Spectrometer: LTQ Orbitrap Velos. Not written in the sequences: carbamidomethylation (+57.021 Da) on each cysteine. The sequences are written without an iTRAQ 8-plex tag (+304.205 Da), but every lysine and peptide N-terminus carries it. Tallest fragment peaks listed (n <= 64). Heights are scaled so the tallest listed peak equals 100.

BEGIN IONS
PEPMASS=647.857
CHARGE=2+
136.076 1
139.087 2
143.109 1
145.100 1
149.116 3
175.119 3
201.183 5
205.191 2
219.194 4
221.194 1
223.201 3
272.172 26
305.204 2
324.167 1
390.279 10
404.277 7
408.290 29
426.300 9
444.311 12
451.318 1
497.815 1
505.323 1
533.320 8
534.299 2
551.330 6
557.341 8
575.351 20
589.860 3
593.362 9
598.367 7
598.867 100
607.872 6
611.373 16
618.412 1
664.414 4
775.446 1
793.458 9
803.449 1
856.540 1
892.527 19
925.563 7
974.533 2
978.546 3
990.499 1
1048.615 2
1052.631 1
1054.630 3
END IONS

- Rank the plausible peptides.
  - VELPLS[Phospho]PR	99%

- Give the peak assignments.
  * 175.119 = y1
* 272.172 = y2
* 404.277 = b1
* 533.320 = b2
* 856.540 = b5
* 551.330 = y5-H3PO4
* 664.414 = y6-H3PO4
* 793.458 = y7-H3PO4
* 925.563 = b6-H3PO4
* 505.323 = a2
* 618.412 = a3
* 598.867 = precursor-H3PO4^2